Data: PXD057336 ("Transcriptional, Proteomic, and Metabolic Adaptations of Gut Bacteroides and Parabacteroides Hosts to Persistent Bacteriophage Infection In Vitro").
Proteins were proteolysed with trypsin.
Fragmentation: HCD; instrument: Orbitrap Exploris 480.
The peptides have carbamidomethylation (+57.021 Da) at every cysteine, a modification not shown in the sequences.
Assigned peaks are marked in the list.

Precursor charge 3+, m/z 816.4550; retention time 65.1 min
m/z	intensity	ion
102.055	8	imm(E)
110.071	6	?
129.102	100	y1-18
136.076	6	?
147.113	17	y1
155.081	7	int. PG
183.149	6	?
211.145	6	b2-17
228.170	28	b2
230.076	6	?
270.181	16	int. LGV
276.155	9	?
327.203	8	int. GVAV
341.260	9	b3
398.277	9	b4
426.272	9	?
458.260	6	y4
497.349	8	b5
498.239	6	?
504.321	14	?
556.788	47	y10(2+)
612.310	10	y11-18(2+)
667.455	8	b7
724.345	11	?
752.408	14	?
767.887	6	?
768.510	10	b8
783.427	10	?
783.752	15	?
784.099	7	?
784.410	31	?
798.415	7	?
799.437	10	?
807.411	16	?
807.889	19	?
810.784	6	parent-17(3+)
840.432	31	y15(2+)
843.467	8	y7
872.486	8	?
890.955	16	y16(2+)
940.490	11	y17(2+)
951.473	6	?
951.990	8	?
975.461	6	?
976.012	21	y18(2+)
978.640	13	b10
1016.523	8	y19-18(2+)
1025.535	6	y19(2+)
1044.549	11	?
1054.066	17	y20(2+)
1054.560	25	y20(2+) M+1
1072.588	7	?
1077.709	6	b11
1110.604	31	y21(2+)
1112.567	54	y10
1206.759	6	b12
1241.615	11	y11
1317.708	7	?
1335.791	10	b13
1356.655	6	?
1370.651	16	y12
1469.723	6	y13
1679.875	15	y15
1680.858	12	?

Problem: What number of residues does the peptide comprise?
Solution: It contains 23 residues.

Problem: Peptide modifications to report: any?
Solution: None.

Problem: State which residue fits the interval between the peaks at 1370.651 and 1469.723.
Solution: Measured gap 99.072 versus residue mass 99.068: a match to valine (V).

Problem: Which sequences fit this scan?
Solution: VKLGVAVTPLVEEPGDTQRPVDK, secure, 99%

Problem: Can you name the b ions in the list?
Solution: b2, b3, b4, b5, b7, b8, b10, b11, b12 and b13.

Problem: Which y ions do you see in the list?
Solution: y1, y4, y7, y10, y11, y12, y13, y15, y16, y17, y18, y19, y20 and y21.

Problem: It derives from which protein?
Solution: PDZ domain-containing protein (DWW10_21410, A0A412XUF4, Bacteroides intestinalis), residues 304 to 326 (other genes whose proteins hold it: 3).

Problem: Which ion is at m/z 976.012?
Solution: Identity of m/z 976.012: y18(2+) - the last 18 residues (AVTPLVEEPGDTQRPVDK), charge 2+.